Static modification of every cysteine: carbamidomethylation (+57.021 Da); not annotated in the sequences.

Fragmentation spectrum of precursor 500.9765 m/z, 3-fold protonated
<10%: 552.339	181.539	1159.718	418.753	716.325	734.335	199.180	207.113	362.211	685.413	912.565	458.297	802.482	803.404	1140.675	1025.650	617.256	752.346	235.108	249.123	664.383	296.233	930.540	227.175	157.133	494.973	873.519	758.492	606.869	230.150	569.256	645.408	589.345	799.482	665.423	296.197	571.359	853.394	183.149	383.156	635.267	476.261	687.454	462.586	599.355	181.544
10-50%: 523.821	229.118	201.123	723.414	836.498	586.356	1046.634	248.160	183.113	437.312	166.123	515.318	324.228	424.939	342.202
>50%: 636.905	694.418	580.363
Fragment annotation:
  723.414 y6
  362.211 y6(2+)
  836.498 y7 +L
  418.753 y7(2+)
  1046.634 y9 +IP
  523.821 y9(2+)
  1159.718 y10 +L
  580.363 y10(2+)
  694.418 y12(2+) +LD
  227.175 b2 +LL
  342.202 b3 +D
  665.423 b6 +LIP
  685.413 b12(2+)
  571.359 y10-H2O(2+)
  199.180 a2
  494.973 parent-H2O(3+)
  201.123 internal LD-CO
  229.118 internal LD
  324.228 internal LIP
  437.312 internal LIPL
ID: LLDLIPLQTPHKL 35%; else LLLDIPLQTPHKL 25%; else LLLDPILQTPHKL 10%

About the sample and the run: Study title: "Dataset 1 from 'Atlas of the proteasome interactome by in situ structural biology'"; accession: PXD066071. Sample: Homo sapiens. The sample: treatment: in situ SDA crosslinking with UV; fraction: SEC fraction 9. For digestion, trypsin was used. Spectra from Orbitrap Eclipse.